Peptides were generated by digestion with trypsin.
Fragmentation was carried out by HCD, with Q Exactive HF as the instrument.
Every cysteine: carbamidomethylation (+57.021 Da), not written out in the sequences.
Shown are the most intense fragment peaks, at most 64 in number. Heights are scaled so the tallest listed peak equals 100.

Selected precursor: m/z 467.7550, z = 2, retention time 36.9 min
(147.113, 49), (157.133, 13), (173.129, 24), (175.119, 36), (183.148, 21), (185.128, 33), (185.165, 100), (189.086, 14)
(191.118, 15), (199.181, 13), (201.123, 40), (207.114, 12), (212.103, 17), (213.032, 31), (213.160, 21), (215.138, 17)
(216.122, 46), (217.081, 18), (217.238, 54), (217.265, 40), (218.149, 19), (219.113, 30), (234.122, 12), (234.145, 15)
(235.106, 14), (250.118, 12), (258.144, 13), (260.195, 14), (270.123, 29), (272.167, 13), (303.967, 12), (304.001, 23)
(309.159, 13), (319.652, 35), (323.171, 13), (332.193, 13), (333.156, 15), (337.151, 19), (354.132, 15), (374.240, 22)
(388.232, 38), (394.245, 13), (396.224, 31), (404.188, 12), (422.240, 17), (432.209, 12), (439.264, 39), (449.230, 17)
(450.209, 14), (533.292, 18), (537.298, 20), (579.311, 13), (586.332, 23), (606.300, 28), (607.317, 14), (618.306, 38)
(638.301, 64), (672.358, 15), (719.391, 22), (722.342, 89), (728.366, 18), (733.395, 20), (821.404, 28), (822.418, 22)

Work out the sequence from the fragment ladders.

Precursor (2+) at m/z 467.7550: neutral mass 933.495 Da.

y ions in order from the C-terminus, measured from water plus a proton (19.018):
y1 147.113: +128.095 = K
y2 218.149: +71.036 = A
y3 332.193: +114.044 = N
y5 607.317: +275.124 = a gap (could be F + Q, or K + M(+15.99), in either order)
y6 722.342: +115.025 = D
y7 821.404: +99.062 = V
Remaining mass between the last y ion and MH+: 113.10 = L/I

Reading, N- to C-terminus: LVD[275.124 Da]NAK (unresolved stretches are given as masses). L is written for L/I.

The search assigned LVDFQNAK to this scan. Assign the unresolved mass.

FQ weighs 275.127, for the gap of 275.124.
Total: 933.492 Da calculated, 933.495 Da from the precursor.

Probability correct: 0.99
Explained peaks: a_2 at 185.165, y_6 at 722.342, y_1 at 147.113, y_2-17 at 201.123, y_7 at 821.404, b_2 at 213.160, y_2 at 218.149, y_5 at 607.317, y_3 at 332.193